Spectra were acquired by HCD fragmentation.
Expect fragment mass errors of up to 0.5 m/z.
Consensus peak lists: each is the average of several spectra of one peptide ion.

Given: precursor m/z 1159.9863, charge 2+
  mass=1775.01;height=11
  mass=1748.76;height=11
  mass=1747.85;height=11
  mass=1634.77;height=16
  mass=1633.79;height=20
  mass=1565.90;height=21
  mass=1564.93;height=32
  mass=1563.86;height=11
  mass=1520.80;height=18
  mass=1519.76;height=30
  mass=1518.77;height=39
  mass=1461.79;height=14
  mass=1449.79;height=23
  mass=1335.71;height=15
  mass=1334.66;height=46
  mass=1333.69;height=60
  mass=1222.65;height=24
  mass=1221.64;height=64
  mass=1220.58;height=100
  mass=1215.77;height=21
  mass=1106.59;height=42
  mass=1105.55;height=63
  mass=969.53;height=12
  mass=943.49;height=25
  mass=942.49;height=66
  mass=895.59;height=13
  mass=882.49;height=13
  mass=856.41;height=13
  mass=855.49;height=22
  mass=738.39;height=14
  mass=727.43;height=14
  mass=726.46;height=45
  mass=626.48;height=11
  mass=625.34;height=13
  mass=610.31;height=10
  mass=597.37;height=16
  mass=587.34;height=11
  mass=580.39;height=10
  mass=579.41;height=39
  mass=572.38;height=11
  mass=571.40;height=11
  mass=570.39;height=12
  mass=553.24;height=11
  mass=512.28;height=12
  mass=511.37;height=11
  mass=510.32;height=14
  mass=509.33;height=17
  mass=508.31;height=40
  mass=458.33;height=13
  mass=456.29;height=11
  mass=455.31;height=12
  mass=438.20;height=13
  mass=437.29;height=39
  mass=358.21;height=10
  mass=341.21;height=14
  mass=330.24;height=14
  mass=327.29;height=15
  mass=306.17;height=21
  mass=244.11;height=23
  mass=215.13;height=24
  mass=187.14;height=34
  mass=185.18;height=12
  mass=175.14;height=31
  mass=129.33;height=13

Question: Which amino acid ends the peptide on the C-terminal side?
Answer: It is arginine (R).

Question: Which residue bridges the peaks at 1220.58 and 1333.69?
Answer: Difference 113.11, in line with leucine or isoleucine (L/I) (residue mass 113.08).

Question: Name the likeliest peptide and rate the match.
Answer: DVDQNNDGQIDYSEFAAMMR (near certain)

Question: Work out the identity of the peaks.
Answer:
- y1+, 175.14
- a2+, 187.14
- b2+, 215.13
- y2+, 306.17
- b3+, 330.24
- y3+, 437.29
- y3+ M+1, 438.20
- b4+, 458.33
- y4+, 508.31
- y4+ M+1, 509.33
- y5+, 579.41
- y5+ M+1, 580.39
- y6+, 726.46
- y6+ M+1, 727.43
- y7+, 855.49
- y7+ M+1, 856.41
- y8+, 942.49
- y8+ M+1, 943.49
- b9-NH3+, 969.53
- y9+, 1105.55
- y9+ M+1, 1106.59
- y10+, 1220.58
- y10+ M+1, 1221.64
- y11+, 1333.69
- y11+ M+1, 1334.66
- y12+, 1461.79
- y13+, 1518.77
- y13+ M+1, 1519.76
- y14+, 1633.79
- y14+ M+1, 1634.77
- y15+, 1747.85
- y15+ M+1, 1748.76

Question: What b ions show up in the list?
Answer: b2, b3 and b4.

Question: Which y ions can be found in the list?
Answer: y1, y2, y3, y4, y5, y6, y7, y8, y9, y10, y11, y12, y13, y14 and y15.

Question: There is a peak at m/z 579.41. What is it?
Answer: m/z 579.41 is assigned as y5+, that is, the last 5 residues (AAMMR), charge 1+.